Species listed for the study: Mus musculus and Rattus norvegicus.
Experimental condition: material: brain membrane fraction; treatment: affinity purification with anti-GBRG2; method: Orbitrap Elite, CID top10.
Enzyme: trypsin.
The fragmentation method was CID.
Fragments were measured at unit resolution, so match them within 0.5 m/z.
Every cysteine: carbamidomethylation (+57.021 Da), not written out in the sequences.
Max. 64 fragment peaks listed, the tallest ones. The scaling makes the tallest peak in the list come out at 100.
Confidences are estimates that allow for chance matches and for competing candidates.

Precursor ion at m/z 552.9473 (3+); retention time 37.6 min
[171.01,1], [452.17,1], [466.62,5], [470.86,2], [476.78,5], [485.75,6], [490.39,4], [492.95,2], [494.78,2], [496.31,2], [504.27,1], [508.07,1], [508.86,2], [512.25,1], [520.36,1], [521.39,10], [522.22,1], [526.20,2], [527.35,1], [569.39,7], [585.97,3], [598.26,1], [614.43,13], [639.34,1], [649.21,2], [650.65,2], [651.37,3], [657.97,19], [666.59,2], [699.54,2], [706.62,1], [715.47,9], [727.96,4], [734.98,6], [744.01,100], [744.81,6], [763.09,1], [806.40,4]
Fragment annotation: y9++ 492.95; y10++ 521.39; y11++ 585.97; y12++ 614.43; y13++ 657.97; y14++ 715.47; y15++ 744.01; y15-H2O++ 734.98
Best hit: GLGDSGEGPRAEGLVSR, probability 0.99
Modifications: none
Elemental formula: C67H113N23O26
Error: -1.6 ppm
Explained intensity: 68%
From protein: Aspartate beta-hydroxylase domain-containing protein 1 (Asphd1, Q2TA57)
Organism: Mus musculus
Neutral mass: 1655.820 Da